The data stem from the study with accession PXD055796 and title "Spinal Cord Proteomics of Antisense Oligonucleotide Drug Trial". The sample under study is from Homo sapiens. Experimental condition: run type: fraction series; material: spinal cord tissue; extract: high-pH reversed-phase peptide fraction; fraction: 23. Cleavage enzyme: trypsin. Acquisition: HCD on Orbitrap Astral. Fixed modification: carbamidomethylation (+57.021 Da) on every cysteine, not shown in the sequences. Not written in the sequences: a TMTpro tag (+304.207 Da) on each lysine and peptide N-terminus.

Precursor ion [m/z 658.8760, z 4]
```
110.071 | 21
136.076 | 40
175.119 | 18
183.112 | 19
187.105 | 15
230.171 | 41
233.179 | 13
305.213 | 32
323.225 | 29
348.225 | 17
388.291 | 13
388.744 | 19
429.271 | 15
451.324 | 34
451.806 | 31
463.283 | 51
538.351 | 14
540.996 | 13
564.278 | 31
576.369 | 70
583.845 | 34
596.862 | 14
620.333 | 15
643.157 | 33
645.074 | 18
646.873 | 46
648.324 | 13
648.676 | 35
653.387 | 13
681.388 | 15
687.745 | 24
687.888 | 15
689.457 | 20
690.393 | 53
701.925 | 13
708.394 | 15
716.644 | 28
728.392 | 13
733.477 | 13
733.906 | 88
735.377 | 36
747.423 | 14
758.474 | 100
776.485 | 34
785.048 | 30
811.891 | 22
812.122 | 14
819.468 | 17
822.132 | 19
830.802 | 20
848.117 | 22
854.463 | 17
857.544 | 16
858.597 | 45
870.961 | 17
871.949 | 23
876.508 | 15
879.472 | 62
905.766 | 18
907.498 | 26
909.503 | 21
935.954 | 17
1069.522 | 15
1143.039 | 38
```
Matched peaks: 451.324 is y(1); 451.806 is y(5)(2+); 646.873 is y(9)(2+); 690.393 is y(10)(2+); 733.906 is y(11)(2+); 879.472 is y(13)(2+); 648.676 is y(15)(3+); 463.283 is b(2); 576.369 is b(3); 689.457 is b(4); 776.485 is b(5); 681.388 is y(10)-H2O(2+); 870.961 is y(13)-NH3(2+); 758.474 is b(5)-H2O; 857.544 is b(6)-H2O; 187.105 is int SV; 136.076 is imm(Y); 305.213 is intact tag
Interpretation: SALLSVQYSSTSSDRPVVK - secure, 99%
Formula: C103[13C]14H196N26[15N]4O37 | Monoisotopic mass: 2631.4729 Da | Error: +0.8 ppm | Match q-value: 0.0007 | Protein: Hepatic and glial cell adhesion molecule (HEPACAM, Q14CZ8) | Residues: 50-68 | Order taken from the database: S1-A2, Q7-Y8, T11-D14, R15-V18